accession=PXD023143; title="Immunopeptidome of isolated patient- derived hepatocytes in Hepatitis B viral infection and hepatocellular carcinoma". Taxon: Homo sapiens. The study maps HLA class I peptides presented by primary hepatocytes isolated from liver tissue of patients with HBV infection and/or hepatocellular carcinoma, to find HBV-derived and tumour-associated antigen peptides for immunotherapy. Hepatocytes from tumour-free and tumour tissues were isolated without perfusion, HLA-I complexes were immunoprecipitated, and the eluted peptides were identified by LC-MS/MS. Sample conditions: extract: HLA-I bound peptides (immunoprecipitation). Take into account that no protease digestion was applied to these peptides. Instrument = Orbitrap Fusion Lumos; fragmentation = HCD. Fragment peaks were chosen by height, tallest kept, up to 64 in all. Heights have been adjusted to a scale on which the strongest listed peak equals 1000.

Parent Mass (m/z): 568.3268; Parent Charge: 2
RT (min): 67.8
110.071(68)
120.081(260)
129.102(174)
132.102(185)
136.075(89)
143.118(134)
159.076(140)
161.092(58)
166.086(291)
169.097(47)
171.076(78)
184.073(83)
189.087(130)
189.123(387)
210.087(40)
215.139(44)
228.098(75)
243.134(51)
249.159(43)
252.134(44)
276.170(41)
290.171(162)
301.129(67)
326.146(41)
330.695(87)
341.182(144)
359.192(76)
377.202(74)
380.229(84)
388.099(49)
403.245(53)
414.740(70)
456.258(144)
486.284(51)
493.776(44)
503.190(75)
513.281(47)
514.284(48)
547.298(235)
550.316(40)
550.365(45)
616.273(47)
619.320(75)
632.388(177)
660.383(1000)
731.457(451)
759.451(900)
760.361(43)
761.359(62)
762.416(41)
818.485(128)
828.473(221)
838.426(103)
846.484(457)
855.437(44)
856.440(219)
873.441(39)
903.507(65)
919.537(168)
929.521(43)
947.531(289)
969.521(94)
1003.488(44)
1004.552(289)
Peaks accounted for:
120.08: immonium F
132.10: y(1)
159.08: internal TG
161.09: internal ST-CO
171.08: internal ST-H2O
189.09: internal ST
189.12: y(2)
290.17: y(3)
330.70: b(6)(2+)
359.19: y(4)-H2O
377.20: y(4)
380.23: b(7)(2+)
403.25: b(3)
414.74: b(8)-H2O(2+)
493.78: b(10)-H2O(2+)
547.30: b(5)
632.39: a(6)
660.38: b(6)
731.46: a(7)
759.45: b(7)
818.49: a(8)
828.47: b(8)-H2O
846.48: b(8)
919.54: a(9)
929.52: b(9)-H2O
947.53: b(9)
1004.55: b(10)
Proposed sequence: RVFSGLVSTGL
Match confidence: 99%
Modifications: none; Formula: C51H86N14O15; Cleavages seen: 7 of 10; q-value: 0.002; Organism: Homo sapiens